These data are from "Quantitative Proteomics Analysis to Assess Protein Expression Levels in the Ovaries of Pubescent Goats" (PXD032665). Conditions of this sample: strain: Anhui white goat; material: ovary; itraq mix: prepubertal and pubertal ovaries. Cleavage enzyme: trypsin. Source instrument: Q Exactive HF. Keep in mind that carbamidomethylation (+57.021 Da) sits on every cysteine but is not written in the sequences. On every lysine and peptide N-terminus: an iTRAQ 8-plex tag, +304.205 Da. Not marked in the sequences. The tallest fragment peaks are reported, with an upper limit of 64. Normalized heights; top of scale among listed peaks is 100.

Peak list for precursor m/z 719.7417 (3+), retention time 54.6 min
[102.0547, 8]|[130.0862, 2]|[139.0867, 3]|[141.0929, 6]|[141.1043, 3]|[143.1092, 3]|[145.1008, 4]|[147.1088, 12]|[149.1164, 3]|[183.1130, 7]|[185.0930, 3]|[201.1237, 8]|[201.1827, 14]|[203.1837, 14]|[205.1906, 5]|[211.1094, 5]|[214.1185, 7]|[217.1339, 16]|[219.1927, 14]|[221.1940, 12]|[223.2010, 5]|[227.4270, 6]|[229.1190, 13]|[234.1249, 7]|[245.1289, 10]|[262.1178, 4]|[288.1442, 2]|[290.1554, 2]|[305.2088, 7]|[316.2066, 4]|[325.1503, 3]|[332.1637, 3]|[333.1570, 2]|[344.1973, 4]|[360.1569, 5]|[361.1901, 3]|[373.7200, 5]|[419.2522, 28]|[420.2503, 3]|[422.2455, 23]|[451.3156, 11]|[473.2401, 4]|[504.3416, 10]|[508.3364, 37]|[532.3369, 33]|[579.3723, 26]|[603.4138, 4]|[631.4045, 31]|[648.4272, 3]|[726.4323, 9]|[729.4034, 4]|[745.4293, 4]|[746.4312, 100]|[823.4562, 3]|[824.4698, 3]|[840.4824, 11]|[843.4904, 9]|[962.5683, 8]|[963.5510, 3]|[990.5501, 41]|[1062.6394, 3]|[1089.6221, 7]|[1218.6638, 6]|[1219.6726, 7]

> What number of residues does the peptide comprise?
Residue count: 14.

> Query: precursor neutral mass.
That works out to 2156.203 Da: (m/z − 1.00728) × 3.

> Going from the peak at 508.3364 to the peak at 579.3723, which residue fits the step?
The gap comes to 71.0359. The residue that fits is alanine (A), residue mass 71.0371.

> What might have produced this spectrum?
NLVDPFVEVNFAGK
ID confidence: near certain

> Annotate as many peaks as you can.
y1 at 451.3156, y2 at 508.3364, y3 at 579.3723, y5 at 840.4824, b1 at 419.2522, b2 at 532.3369, b3 at 631.4045, b4 at 746.4312, b5 at 843.4904, b6 at 990.5501, b7 at 1089.6221, b8 at 1218.6638, y5-17 at 823.4562, b4-17 at 729.4034, a2 at 504.3416, a3 at 603.4138, internal-VE-28 at 201.1237, internal-VN at 214.1185, internal-PF-28 at 217.1339, internal-VE at 229.1190, internal-PF at 245.1289, internal-NF at 262.1178, internal-PFV at 344.1973, internal-PFVE at 473.2401, immonium E at 102.0547, cleaved tag at 305.2088, b8 iso1 at 1219.6726

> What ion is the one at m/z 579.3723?
The peak at m/z 579.3723 belongs to y3, i.e. the last 3 residues (AGK), charge 1+.

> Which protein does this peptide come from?
Dysferlin (A0A8C2S3A3), residues 448 to 461 (not unique: other genes encoding it, 4).

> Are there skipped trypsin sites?
No missed cleavages.

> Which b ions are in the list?
b1, b2, b3, b4, b5, b6, b7 and b8.